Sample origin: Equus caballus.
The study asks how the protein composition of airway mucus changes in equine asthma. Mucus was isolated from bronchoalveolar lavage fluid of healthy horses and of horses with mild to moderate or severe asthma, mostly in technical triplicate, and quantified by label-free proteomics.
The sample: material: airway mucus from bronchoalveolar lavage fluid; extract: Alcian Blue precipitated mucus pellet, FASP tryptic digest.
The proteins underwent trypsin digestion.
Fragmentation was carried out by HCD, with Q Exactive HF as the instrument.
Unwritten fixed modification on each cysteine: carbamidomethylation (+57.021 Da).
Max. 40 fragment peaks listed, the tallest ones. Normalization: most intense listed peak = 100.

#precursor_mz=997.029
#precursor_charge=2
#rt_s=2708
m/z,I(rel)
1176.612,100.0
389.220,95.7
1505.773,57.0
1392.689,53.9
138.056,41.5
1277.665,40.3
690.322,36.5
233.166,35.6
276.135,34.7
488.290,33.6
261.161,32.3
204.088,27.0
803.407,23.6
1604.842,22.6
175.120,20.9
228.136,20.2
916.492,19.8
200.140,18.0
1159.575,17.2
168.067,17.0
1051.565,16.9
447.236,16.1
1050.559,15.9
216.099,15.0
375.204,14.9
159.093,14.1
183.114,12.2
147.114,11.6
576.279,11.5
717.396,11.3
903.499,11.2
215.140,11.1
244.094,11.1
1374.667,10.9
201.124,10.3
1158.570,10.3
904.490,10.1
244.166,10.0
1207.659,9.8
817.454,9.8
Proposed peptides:
1. LFQVLDTPYLLNENWK: 99%
Modifications: none; Formula: C95H141N21O26; Theoretical neutral mass: 1992.0357 Da; Explained intensity: 76%; Bond coverage: 12 of 15; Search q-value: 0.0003; Protein: Prominin 1 (PROM1, A0A9L0TQC0); Observed mass: 1992.043 Da; Order not shown by the fragments: L1-F2, P8-Y9, N14-W15
Interpreted peaks: 147.114 y1+; 447.236 y3+; 576.279 y4+; 690.322 y5+; 803.407 y6+; 916.492 y7+; 1176.612 y9+; 1277.665 y10+; 1392.689 y11+; 1505.773 y12+; 1604.842 y13+; 261.161 b2+; 389.220 b3+; 488.290 b4+; 817.454 b7+; 1159.575 y9-NH3+; 1374.667 y11-H2O+; 233.166 a2+; 200.140 internal-QV-CO; 216.099 internal-NE-CO; 228.136 internal-QV; 244.094 internal-NE; 276.135 internal-FQ; 375.204 internal-FQV; 159.093 imm W